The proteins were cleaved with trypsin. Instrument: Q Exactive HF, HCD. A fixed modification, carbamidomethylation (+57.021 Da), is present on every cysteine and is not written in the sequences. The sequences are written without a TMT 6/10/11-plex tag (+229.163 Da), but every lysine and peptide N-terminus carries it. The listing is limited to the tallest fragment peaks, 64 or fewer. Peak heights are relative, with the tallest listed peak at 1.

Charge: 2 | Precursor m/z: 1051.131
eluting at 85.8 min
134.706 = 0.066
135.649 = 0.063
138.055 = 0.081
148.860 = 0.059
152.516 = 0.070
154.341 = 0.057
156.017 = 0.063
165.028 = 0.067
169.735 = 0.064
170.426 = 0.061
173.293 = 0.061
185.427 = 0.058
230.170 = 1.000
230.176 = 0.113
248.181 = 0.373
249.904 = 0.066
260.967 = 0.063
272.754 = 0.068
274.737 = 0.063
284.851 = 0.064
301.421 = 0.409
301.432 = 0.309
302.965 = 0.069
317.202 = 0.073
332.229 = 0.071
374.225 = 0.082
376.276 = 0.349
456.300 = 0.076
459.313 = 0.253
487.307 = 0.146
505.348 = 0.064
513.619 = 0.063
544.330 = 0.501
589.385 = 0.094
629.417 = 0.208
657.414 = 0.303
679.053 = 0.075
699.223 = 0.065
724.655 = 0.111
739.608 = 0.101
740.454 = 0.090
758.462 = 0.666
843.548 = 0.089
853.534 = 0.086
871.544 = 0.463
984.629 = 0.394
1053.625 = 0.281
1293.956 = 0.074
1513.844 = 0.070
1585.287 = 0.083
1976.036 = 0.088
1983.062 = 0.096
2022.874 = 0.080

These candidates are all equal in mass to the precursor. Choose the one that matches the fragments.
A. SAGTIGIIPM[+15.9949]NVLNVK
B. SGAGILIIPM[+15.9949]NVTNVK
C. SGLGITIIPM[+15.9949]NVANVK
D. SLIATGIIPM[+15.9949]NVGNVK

SGLGITIIPM[+15.9949]NVANVK, option C. Looking at matched b and y ions, we get 3 for A, 4 for B, 10 for C and 3 for D.

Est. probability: 99%
Fragment annotation:
376.276 y1
589.385 y3
317.202 b1
374.225 b2
487.307 b3
544.330 b4
657.414 b5
758.462 b6
871.544 b7
984.629 b8
1053.625 y8-64
740.454 b6-18
853.534 b7-18
459.313 a3
629.417 a5
843.548 a7
230.170 intact tag